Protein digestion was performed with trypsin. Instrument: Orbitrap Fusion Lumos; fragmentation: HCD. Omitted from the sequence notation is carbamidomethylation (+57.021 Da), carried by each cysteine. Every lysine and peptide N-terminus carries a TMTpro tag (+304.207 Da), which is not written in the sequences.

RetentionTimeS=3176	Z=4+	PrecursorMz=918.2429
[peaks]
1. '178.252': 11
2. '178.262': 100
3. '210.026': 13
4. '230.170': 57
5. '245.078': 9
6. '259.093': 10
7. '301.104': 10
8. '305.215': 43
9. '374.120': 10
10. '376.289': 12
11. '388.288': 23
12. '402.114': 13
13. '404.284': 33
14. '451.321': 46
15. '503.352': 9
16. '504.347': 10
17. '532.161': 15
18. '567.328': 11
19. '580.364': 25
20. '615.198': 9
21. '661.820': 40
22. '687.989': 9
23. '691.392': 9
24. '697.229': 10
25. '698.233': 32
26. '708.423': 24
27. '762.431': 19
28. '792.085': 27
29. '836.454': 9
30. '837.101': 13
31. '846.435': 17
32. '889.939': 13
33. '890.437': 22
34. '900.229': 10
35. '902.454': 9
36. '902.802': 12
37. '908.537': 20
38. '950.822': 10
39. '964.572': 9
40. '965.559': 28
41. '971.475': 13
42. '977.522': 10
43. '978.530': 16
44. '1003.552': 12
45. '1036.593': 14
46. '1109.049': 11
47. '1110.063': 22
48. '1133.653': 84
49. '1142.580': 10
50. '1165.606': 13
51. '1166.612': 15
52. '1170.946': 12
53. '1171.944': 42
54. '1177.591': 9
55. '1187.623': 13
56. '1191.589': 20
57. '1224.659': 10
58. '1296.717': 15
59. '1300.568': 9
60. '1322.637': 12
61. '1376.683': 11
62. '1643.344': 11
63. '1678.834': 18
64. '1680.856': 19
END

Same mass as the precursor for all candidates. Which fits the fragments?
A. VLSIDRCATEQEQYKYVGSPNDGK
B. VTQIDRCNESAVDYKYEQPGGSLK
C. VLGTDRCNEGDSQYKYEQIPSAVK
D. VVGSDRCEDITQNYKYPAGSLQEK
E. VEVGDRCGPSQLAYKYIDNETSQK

D, which is VVGSDRCEDITQNYKYPAGSLQEK. Number of matched b and y ions: 3 for A, 2 for B, 4 for C, 19 for D and 3 for E.

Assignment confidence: 99%
Peaks accounted for:
  451.32 y1
  580.36 y2
  708.42 y3
  908.54 y5
  965.56 y6
  1036.59 y7
  1133.65 y8
  567.33 y8^2
  1296.72 y9
  404.28 b1
  503.35 b2
  762.43 b5
  1322.64 b9
  661.82 b9^2
  889.94 b13^2
  971.48 b14^2
  1187.62 b15^2
  792.09 b15^3
  846.44 b16^3
  691.39 y3-NH3
  376.29 a1
  245.08 int ED
  305.22 cleaved tag
  890.44 b13^2 M+1